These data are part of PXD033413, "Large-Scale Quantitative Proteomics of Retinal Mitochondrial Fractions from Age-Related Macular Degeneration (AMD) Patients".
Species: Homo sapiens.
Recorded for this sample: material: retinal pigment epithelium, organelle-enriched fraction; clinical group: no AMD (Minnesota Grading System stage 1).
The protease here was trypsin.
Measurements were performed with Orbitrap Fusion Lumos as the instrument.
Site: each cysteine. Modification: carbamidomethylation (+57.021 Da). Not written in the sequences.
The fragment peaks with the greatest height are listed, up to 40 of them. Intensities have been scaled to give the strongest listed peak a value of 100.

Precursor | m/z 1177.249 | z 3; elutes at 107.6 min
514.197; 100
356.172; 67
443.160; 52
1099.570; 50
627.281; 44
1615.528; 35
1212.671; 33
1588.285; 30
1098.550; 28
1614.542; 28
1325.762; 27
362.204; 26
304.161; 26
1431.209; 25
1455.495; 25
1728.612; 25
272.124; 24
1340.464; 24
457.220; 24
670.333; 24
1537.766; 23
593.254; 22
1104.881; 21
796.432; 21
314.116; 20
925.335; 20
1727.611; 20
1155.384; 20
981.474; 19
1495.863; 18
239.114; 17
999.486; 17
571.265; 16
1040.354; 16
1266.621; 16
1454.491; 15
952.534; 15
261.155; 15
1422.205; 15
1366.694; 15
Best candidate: FAHTNVESLVNEYDDNGEGIILFRPSHLTNK (highly likely)
Formula: C156H237N43O51
Explained intensity: 34%
Bonds covered: 13 of 30
Protein's organism: Homo sapiens
Neutral mass: 3528.725 Da
Order not fixed by the main ion series: F1-H3, E7-L9, N11-E18, G19-I20, L22-F23, P25-L28, N30-K31
Assignments:
261.155  y2
356.172  b3
362.204  y3
457.220  b4
571.265  b5
670.333  b6
796.432  y7
952.534  y8
981.474  b9-H2O
999.486  b9
1098.550  b10
1212.671  y10
1325.762  y11
1422.205  y25-NH3 2+
1495.863  y13